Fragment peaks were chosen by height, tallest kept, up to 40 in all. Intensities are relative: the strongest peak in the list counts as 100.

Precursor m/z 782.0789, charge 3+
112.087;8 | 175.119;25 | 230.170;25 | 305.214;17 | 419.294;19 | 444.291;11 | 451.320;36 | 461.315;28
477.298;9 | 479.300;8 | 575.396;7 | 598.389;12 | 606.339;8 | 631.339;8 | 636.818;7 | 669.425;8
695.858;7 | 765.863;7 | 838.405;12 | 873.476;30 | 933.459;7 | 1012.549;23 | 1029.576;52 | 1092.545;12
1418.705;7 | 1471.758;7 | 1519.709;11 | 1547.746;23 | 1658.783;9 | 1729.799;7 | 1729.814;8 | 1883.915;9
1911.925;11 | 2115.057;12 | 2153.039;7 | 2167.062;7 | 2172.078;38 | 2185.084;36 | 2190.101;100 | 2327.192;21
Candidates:
- [TMTpro]-RPAEDMEEEQAFK[TMTpro]R - 90%
Calculated monoisotopic mass: 2343.2138 Da | Mass error: +0.4 ppm | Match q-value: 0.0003 | Protein match: Heterogeneous nuclear ribonucleoprotein K (HNRNPK, P61978) | Position in protein: 22-35 | Organism: Homo sapiens | Neutral mass: 2343.215 Da | Residues the ladder does not order: P2-D5, M6-E7, A11-K13
Peak annotations: 175.119 -> y(1); 477.298 -> y(5)^2+; 606.339 -> y(7)^2+; 1471.758 -> y(9); 1883.915 -> y(13); 461.315 -> b(1); 873.476 -> b(5); 1519.709 -> b(10); 933.459 -> y(13)-H2O^2+; 112.087 -> immonium R-NH3; 305.214 -> intact tag

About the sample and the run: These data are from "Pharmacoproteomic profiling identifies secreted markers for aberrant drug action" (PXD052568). Sample species: Homo sapiens. Recorded for this sample: strain: HepaRG. Proteolysis was carried out with trypsin.